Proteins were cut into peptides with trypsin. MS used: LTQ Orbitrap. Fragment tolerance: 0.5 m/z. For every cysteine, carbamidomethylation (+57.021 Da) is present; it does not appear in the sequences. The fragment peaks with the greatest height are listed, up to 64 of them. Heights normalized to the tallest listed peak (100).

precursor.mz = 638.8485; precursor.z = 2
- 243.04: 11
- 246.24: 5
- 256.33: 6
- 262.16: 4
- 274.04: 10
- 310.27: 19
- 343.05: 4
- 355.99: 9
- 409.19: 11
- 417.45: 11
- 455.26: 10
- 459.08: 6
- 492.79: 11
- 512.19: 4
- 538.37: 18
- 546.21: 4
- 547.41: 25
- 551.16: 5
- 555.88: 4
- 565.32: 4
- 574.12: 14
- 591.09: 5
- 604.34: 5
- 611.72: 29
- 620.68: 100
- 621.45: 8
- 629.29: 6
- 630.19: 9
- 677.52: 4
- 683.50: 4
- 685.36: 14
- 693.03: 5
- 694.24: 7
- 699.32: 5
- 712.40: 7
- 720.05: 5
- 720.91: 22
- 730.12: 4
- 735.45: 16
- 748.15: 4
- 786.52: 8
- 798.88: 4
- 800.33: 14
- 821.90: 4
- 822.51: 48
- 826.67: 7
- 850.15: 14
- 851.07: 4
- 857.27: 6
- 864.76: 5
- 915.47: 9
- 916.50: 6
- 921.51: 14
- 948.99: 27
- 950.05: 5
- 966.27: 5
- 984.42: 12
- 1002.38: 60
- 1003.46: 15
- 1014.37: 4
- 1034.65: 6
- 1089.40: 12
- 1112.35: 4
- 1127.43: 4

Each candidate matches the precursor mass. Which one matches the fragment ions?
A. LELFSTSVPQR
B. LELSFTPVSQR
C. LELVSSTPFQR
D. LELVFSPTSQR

Choose C, LELVSSTPFQR.

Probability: 99%
Fragment ions: 547.41 y4, 735.45 y6, 822.51 y7, 921.51 y8, 1034.65 y9, 243.04 b2, 455.26 b4, 629.29 b6, 712.40 b7-18, 630.19 precursor-18^2+